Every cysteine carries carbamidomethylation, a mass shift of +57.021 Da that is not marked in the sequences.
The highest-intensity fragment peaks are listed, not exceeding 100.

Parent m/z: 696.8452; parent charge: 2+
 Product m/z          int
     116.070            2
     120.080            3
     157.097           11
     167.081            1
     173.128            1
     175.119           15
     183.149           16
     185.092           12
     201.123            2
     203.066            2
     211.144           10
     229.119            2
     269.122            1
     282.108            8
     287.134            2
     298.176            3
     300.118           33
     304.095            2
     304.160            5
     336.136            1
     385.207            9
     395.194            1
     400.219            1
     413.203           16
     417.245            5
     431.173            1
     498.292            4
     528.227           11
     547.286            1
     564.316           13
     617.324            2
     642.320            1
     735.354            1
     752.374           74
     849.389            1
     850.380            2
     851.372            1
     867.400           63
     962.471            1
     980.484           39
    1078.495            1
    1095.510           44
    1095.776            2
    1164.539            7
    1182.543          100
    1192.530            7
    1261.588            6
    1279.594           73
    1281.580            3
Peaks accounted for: 1182.543 y10, 752.374 y6, 1279.594 y11, 867.400 y7, 1095.510 y9, 980.484 y8, 300.118 internal PSD, 413.203 b4, 183.149 a2, 175.119 y1, 564.316 y4, 185.092 internal PS, 528.227 internal PSDLD, 157.097 internal PS-CO, 211.144 b2, 385.207 a4, 282.108 internal PSD-H2O, 1164.539 y10-H2O, 1261.588 y11-H2O, 417.245 y3, 304.160 y2, 298.176 b3, 120.080 F immonium, 201.123 internal DL-CO, 287.134 y2-NH3, 229.119 internal DL, 304.095 internal DGM, 203.066 internal SD, 850.380 y7-NH3, 849.389 y7-H2O, 167.081 internal PS-H2O, 400.219 y3-NH3, 431.173 internal SDLD, 336.136 internal GMF, 962.471 y8-H2O, 395.194 b4-H2O, 735.354 y6-NH3, 547.286 y4-NH3
Plausible peptides:
1. LPSDLDGMFIER	0.99
PTMs: none
Chemical formula: C61H97N15O20S
Calculated mass: 1391.6755 Da
Error: +0.2 ppm
Share of listed intensity explained: 96%
Cleavages seen: 10 of 11
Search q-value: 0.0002
Neutral mass: 1391.676 Da
Order not shown by the fragments: G7-M8

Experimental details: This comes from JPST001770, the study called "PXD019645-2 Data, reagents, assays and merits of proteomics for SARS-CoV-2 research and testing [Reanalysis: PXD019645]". The protein sample was treated with trypsin for digestion. Measured on Orbitrap Fusion Lumos.